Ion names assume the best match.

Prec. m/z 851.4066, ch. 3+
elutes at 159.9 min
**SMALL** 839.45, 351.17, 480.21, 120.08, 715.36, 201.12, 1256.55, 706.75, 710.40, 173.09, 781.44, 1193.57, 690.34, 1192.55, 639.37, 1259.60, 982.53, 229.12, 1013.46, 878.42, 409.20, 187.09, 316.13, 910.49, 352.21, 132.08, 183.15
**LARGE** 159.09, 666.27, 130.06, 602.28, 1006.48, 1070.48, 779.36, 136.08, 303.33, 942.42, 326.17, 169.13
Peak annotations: 136.08 = imm. Y; 159.09 = imm. W; 173.09 = a2; 201.12 = int(TV); 229.12 = int(VE); 316.13 = int(WE); 326.17 = int(PVE); 351.17 = y3; 480.21 = y4; 602.28 = y6-CH4SO; 639.37 = int(PVETVL); 666.27 = y6; 715.36 = y7-CH4SO; 779.36 = y7; 839.45 = b8; 878.42 = y8-CH4SO; 910.49 = b9; 942.42 = y8; 1006.48 = y10-CH4SO; 1013.46 = y9; 1070.48 = y10; 1192.55 = y11-CH4SO; 1193.57 = y11-CH4SO iso1; 1256.55 = y11
Suggested sequence: EAPVETVLAAWEWGAYLGEEGM[Oxidation]K (strong, 90%)
PTMs: oxidation on M22
Molecular formula: C116H170N26O37S
Calculated mass: 2551.1941 Da
Intensity explained: 74%
Backbone bonds with an ion: 10 of 22
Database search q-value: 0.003
Observed mass: 2551.198 Da
Order taken from the database: E1-L8, A10-E12, G18-E19, G21-K23

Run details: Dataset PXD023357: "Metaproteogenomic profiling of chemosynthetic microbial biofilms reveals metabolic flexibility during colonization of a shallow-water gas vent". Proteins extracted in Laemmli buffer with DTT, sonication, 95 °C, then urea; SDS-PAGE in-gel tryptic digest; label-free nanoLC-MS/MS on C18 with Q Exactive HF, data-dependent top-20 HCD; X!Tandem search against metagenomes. Sample conditions: organism: microbial mat metagenome (Epsilon- and Gammaproteobacteria); material: filamentous microbial biofilm; setting: shallow-water marine gas vent, about 3 m depth; extract: total protein, Laemmli buffer and urea, in-gel trypsin digest; method: label-free nanoLC-MS/MS, C18, Q Exactive HF, data-dependent acquisition. Digestion was done with trypsin.